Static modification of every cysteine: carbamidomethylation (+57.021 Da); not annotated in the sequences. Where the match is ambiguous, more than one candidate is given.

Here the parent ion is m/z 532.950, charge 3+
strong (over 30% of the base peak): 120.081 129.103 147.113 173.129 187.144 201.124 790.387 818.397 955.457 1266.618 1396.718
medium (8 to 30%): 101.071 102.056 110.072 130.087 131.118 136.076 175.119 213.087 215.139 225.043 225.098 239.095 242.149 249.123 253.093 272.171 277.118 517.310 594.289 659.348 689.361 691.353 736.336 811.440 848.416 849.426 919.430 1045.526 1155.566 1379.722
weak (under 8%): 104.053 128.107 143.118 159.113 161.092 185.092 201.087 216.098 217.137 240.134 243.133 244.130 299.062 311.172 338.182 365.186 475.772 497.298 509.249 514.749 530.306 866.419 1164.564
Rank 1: TVIQSLHEGDAGTLR
ID confidence: 99%
Competing matches: -
PTMs: none
Molecular formula: C67H113N21O24
Bond coverage: 7 of 14
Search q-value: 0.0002
Protein match: Uncharacterized protein (TB927.1.3260, Q4GYP7)
Protein positions: 1837-1851
Protein's organism: Trypanosoma brucei
Measured neutral mass: 1595.828 Da
Stretches of unproven order: T1-V2, I3-Q4, S5-L6, G9-D10, A11-L14
Fragment assignments:
| m/z | ion |
|---|---|
| 175.119 | y1 |
| 517.310 | y5 |
| 689.361 | y7 |
| 818.397 | y8 |
| 955.457 | y9 |
| 1155.566 | y11 |
| 1396.718 | y13 |
| 201.124 | b2 |
| 1266.618 | y12-NH3 |
| 173.129 | a2 |
| 338.182 | internal SLH |
| 101.071 | Q immonium |
| 102.056 | E immonium |
| 110.072 | H immonium |

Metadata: The sample derives from Trypanosoma brucei. Sample details: material: cells; time: bloodstream form. Cleavage enzyme: trypsin. Spectra were acquired on Q Exactive. These are deconvoluted peaks, so an ion of higher charge, the precursor included, can appear at its 1+ m/z.